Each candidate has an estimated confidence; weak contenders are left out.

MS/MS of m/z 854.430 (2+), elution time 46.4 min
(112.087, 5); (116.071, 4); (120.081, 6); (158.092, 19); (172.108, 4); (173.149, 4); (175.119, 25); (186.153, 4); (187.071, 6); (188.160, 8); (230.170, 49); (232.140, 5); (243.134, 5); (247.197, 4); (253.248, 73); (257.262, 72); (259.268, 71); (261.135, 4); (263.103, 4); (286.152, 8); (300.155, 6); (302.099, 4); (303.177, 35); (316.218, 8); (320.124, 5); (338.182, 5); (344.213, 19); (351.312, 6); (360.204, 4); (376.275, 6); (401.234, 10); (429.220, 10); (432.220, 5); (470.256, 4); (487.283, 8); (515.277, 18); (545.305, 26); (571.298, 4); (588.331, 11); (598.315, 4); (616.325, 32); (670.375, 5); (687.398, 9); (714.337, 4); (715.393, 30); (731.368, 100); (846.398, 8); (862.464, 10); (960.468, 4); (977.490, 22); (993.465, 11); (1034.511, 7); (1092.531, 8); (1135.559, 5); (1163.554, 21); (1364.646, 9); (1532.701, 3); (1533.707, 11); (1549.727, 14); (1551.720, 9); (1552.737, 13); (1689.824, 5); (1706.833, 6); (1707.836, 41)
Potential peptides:
1) [TMT6plex]-NGNTVFDGELEAGR: 99%
PTMs: a TMT 6/10/11-plex tag on the N-terminus; Formula: C69[13C]4H115N20[15N]O26; Calculated monoisotopic mass: 1706.8427 Da; Bonds covered: 13 of 13; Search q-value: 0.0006; Termini: one end was not made by the enzyme
Fragment annotation:
mz,ion
175.119,y1
232.140,y2
303.177,y3
432.220,y4
545.305,y5
731.368,y7
846.398,y8
993.465,y9
1092.531,y10
1364.646,y13
344.213,b1
401.234,b2
515.277,b3
616.325,b4
715.393,b5
862.464,b6
977.490,b7
1034.511,b8
1163.554,b9
158.092,y1-NH3
286.152,y3-NH3
714.337,y7-NH3
598.315,b4-H2O
960.468,b7-NH3
316.218,a1
487.283,a3
588.331,a4
687.398,a5
1135.559,a9
187.071,GE internal
243.134,EL internal
263.103,FD internal
300.155,GEL internal
302.099,DGE internal
320.124,FDG internal
112.087,Imm-R-NH3
120.081,Imm-F
230.170,intact tag

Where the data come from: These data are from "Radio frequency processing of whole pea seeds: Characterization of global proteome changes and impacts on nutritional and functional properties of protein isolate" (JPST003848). This sample is of Lathyrus oleraceus subsp. oleraceus origin. The sample: material: seed protein isolate. The proteins had been digested by trypsin. Measured on Q Exactive.